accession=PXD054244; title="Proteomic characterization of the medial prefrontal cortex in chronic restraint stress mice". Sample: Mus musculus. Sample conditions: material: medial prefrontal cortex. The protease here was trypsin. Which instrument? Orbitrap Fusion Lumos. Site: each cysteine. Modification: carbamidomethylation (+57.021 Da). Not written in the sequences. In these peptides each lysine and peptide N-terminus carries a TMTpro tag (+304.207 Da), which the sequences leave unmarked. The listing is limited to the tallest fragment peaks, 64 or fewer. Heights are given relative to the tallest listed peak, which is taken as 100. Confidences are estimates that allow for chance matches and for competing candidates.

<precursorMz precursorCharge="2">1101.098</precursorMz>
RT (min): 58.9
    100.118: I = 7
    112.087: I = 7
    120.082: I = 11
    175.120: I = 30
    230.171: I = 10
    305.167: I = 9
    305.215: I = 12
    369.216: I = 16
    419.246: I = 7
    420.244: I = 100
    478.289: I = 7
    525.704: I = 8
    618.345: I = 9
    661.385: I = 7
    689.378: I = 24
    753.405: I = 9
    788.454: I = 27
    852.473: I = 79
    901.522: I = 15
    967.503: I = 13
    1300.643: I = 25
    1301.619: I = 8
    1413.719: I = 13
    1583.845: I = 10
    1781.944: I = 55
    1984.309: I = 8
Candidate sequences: {"DPTAVIFGEDVAFGGVFR": "very likely, 90%"}
PTMs: only the fixed ones
Formula: C96[13C]7H154N22[15N]2O29
Explained intensity: 91%
Bonds covered: 10 of 17
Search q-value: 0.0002
Protein match: 2-oxoisovalerate dehydrogenase subunit beta, mitochondrial (Bckdhb, Q6P3A8)
Observed mass: 2200.181 Da
Assigned peaks: 112.09 immonium R-NH3, 120.08 immonium F, 175.12 y1, 305.17 y2-NH3, 305.22 intact tag, 369.22 int. PTAV, 420.24 b1, 478.29 y4, 618.35 b3, 661.39 a4, 689.38 b4, 753.41 y7, 788.45 b5, 852.47 y8, 901.52 b6, 967.50 y9, 1300.64 y12, 1413.72 y13, 1583.85 y15, 1781.94 y17